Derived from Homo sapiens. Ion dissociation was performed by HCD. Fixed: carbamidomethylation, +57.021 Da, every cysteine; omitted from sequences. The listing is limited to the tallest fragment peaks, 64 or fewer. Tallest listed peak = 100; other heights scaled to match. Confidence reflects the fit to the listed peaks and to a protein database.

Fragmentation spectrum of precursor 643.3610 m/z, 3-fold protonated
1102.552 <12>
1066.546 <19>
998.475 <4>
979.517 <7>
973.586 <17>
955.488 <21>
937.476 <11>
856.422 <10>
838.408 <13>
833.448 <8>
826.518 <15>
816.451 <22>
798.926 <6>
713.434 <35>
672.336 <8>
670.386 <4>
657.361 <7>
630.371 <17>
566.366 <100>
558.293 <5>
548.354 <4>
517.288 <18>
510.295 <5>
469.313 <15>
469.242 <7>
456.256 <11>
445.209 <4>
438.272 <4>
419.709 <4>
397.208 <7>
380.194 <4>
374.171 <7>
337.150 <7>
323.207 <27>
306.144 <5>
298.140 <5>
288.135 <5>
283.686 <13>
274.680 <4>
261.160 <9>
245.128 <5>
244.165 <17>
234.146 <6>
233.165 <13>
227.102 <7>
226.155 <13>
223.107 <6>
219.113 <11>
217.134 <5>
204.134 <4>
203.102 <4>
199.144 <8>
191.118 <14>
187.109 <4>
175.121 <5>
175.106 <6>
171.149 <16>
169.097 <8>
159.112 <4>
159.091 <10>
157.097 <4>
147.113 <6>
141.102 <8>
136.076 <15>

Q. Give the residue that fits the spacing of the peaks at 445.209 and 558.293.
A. The residue mass of leucine or isoleucine (L/I) is 113.084, which matches the gap of 113.084.

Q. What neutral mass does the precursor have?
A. With 1.00728 as the proton mass, (m/z − 1.00728) × 3 = 1927.061 Da.

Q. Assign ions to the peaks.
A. y1 +K 147.11, y2 +P 244.17, y4 +PK 469.31, y5 +P 566.37, y5^2 283.69, y6 +F 713.43, y7 +L 826.52, y8 +F 973.59, b2 +AP 169.10, b3 +E 298.14, b4 +F 445.21, b5 +L 558.29, b7 +GG 672.34, b9 +PS 856.42, b10 +V 955.49, b11 +F 1102.55, y2-18 226.16, b9-18 838.41, b10-18 937.48, a2 141.10, internal SV-28 159.11, internal SV 187.11, internal FP-28 217.13, internal PE 227.10, internal FL-28 233.17, internal FP 245.13, internal FL 261.16, internal PPK 323.21, internal PEF 374.17

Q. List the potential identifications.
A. APEFLGGPSVFLFPPKPK
Probability correct: 98%

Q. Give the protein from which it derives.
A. Immunoglobulin heavy constant gamma 4 (IGHG4, P01861), residues 111 to 128.

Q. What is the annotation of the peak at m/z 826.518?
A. m/z 826.518 is identified as y7, representing the last 7 residues (LFPPKPK), charge 1+.

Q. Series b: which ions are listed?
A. b2, b3, b4, b5, b7, b9, b10 and b11.